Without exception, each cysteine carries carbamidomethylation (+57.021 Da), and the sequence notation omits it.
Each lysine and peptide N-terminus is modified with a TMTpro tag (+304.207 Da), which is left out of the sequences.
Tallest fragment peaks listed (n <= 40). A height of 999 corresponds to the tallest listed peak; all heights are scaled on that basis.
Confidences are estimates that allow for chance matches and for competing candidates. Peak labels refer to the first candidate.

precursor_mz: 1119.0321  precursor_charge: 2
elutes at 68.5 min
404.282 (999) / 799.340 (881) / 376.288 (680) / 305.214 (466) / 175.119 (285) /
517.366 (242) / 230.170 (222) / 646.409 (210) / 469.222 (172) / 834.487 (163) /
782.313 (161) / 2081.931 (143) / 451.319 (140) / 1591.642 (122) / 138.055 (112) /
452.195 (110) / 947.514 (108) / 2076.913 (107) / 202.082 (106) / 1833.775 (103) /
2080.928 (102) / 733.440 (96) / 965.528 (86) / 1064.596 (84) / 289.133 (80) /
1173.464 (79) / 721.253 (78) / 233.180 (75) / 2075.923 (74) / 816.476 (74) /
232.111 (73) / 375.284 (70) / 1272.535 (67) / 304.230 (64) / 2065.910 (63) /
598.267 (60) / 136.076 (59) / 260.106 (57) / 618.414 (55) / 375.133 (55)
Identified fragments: {"y1": 175.119, "y3": 469.222, "y4": 598.267, "y6": 799.340, "y9": 1173.464, "y10": 1272.535, "y13": 1591.642, "y15": 1833.775, "b1": 404.282, "b2": 517.366, "b3": 646.409, "b4": 733.440, "b5": 834.487, "b6": 965.528, "b7": 1064.596, "y2-17": 289.133, "y3-17": 452.195, "y6-17": 782.313, "b5-18": 816.476, "b6-18": 947.514, "a1": 376.288, "a3": 618.414, "internal NS": 202.082, "internal VC-28": 232.111, "internal VC": 260.106, "internal CVD": 375.133, "immonium Y": 136.076, "cleaved tag": 305.214}
Likeliest peptide: VLESTMVCVDNSEYMR
Posterior probability: 0.99
Other candidates: none in contention
PTMs: only the fixed ones; Precursor error: -0.1 ppm; Matched intensity: 82%; Bond coverage: 11 of 15; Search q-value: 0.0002; Organism: Rattus norvegicus; Neutral mass: 2236.050 Da; Residues whose order the peaks leave open: C8-D10, N11-S12, Y14-M15

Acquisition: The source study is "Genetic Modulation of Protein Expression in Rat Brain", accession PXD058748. In terms of species, the sample is from Rattus norvegicus. The protease used was trypsin. Acquired on Orbitrap Fusion with HCD.